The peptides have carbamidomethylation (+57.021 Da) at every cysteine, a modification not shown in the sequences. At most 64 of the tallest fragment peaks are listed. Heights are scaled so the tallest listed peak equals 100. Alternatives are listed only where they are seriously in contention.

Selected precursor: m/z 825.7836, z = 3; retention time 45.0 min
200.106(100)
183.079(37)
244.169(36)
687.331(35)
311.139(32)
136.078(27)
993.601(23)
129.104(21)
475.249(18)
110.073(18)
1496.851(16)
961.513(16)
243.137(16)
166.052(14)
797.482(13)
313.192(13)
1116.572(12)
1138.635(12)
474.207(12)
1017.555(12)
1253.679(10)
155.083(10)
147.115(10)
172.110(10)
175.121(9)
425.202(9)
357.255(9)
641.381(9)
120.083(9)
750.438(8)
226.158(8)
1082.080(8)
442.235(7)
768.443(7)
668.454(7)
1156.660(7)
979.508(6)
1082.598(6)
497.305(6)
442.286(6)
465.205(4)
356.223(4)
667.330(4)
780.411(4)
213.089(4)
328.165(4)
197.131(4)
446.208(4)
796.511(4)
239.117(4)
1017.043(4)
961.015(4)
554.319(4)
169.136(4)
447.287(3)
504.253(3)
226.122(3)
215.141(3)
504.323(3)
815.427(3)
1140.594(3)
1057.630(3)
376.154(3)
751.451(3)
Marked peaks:
110.07  immonium H
120.08  immonium F
129.10  y1-H2O
136.08  immonium Y
147.12  y1
169.14  PV-CO internal
172.11  a2
183.08  b2-NH3
197.13  PV internal
200.11  b2
213.09  PD internal
215.14  IE-CO internal
226.16  y2-H2O
239.12  TH internal
243.14  IE internal
244.17  y2
313.19  b3
356.22  IEL internal
357.26  y3
425.20  b4-NH3
442.24  b4
497.31  y9 2+
504.25  PDKY internal
504.32  y4
641.38  y5
797.48  y7
961.02  y16 2+
961.51  b8-H2O
979.51  b8
993.60  y9
1017.56  y17 2+
1082.08  y18 2+
1138.64  y19 2+
1156.66  y10
1496.85  y13
Candidates, best first: {"AQIELWTHPDKYPVGVHFLPK": "99%"}
Molecular formula: C119H175N29O29
Monoisotopic mass: 2474.3111 Da
Intensity explained: 67%
Protein match: Adenosylhomocysteinase (AHCY, P23526)
Organism: Homo sapiens
Stretches of unproven order: A1-Q2, W6-H8, P9-K11, P13-V14, G15-V16

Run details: Sample organism: Homo sapiens. The method of fragmentation was HCD.